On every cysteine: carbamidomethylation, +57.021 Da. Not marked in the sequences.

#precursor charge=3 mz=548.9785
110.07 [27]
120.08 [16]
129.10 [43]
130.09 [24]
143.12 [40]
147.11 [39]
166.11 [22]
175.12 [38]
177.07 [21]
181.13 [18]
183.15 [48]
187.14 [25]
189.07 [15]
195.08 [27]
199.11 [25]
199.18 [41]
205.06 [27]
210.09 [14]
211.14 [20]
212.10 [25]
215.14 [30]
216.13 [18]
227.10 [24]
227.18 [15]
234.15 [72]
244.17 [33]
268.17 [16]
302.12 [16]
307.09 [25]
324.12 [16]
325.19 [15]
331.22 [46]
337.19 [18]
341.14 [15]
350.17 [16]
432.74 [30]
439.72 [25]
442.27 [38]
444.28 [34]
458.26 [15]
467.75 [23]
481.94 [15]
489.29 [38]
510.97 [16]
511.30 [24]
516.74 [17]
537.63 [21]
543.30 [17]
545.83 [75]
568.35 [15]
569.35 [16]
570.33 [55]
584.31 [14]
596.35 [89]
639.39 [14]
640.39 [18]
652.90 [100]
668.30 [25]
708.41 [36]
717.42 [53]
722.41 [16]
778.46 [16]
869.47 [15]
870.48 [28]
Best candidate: NPELTLIAHLPDRR, probability 0.99
Modified residues: none | Calculated monoisotopic mass: 1643.9107 Da | Matched intensity: 38% | Bonds covered: 10 of 13 | Species: Homo sapiens | Cleavage: one end was not made by the enzyme | Order taken from the database: A8-L10, P11-D12
Peak identities: {"y1+ +R": 175.12, "y2+ +R": 331.22, "y2++": 166.11, "y4+ +PD": 543.30, "y7++ +AHL": 432.74, "y8++ +I": 489.29, "y9++ +L": 545.83, "y10++ +T": 596.35, "y11++ +L": 652.90, "y12++ +E": 717.42, "y13+++ +P": 510.97, "b2+ +NP": 212.10, "b3+ +E": 341.14, "y12-H2O++": 708.41, "b2-NH3+": 195.08, "b3-NH3+": 324.12, "imm(H)": 110.07, "y13+++ isotope": 511.30}

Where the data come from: Organism: Homo sapiens. The proteins underwent trypsin digestion. MS instrument: Q Exactive | fragmentation: HCD.